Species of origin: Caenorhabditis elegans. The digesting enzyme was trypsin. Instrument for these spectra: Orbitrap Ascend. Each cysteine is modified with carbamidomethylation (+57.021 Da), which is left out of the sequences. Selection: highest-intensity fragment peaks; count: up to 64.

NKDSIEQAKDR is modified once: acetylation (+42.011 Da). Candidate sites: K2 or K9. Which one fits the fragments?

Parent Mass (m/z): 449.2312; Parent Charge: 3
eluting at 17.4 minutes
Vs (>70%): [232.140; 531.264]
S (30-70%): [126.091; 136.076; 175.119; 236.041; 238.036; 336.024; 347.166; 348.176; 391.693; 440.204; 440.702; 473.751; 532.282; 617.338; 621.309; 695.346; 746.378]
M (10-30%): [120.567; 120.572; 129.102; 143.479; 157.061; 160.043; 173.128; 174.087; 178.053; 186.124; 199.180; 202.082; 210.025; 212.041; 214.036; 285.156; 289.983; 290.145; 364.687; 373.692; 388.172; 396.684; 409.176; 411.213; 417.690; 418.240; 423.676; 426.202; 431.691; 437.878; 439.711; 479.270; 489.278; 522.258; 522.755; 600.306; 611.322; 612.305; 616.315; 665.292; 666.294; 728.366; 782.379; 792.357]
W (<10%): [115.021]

y8++ at 473.751, y9++ at 531.264 and y6 at 746.378 will fit K2 but will not fit K9. The modification is placed on K2, which gives NK(ac)DSIEQAKDR.

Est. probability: 90%
Fragment ions: 531.264 y9++, 126.091 Imm-K(ac)-NH3, 746.378 y6, 473.751 y8++, 617.338 y5, 175.119 y1, 285.156 b2, 489.278 y4, 616.315 y10++, 418.240 y3, 364.687 y6-H2O++, 373.692 y6++, 411.213 y10+++, 522.755 y9-NH3++, 290.145 y2, 728.366 y6-H2O, 522.258 y9-H2O++